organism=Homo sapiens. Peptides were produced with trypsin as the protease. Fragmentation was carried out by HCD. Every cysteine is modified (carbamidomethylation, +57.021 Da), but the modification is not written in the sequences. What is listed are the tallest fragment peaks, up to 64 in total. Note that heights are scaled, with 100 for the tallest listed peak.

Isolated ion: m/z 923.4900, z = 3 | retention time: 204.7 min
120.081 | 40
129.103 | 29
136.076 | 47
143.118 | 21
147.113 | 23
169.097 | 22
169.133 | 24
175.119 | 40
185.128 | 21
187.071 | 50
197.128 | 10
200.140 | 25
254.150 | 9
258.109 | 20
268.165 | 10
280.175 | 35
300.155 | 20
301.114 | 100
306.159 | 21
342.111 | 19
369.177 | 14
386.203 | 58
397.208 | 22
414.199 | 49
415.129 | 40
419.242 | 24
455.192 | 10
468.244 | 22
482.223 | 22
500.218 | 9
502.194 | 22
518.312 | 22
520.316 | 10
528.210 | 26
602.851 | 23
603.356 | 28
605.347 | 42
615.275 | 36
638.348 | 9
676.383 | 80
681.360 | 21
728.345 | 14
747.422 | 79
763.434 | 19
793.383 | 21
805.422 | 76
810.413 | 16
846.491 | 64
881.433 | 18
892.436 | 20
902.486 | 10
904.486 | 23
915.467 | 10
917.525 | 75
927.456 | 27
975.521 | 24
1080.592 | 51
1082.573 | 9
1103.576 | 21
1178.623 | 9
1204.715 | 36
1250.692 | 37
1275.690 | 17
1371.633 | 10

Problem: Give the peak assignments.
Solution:
  175.119 y1 +R
  306.159 y2 +M
  419.242 y3 +I
  518.312 y4 +V
  605.347 y5 +S
  676.383 y6 +A
  747.422 y7 +A
  846.491 y8 +V
  917.525 y9 +A
  1080.592 y10 +Y
  1250.692 y12 +GL
  904.486 y27(3+)
  187.071 b2 +GE
  301.114 b3 +N
  414.199 b4 +I
  681.360 b7 +PAV
  810.413 b8 +E
  881.433 b9 +A
  793.383 b8-NH3
  386.203 a4
  169.097 internal PA
  169.133 internal PV-CO
  197.128 internal PV
  268.165 internal PAV
  300.155 internal AVE
  397.208 internal PAVE
  468.244 internal PAVEA
  136.076 Imm-Y

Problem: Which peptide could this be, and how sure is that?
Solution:
#1 GENIPAVEAPVVADGVGLYAVAASVIMR: confident